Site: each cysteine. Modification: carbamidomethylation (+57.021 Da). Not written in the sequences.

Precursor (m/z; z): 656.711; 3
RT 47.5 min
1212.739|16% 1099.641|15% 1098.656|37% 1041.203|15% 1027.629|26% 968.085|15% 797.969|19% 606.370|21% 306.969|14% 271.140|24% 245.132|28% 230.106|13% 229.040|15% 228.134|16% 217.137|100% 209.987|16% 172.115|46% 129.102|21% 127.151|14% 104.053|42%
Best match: MLEGVNILADAVKVTLGPK, probability 0.90
Chemical formula: C88H154N22O26S
Theoretical neutral mass: 1967.1125 Da
Cleavages seen: 5 of 18
Organism: Vibrio anguillarum
Order not fixed by the main ion series: M1-L2, G4-I7, D10-K19
Fragment annotation: 104.053 = M immonium, 129.102 = y1-H2O, 217.137 = a2, 228.134 = int. NI, 245.132 = b2, 271.140 = int. GVN, 606.370 = y12 2+, 797.969 = y16 2+, 1027.629 = y10, 1098.656 = y11

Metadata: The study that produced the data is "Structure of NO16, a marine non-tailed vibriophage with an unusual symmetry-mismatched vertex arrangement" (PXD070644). The study covers Vibrio anguillarum and Elsinorevirus NO16. The protein sample was treated with trypsin for digestion. Spectra were recorded on Orbitrap Exploris 240 using HCD fragmentation.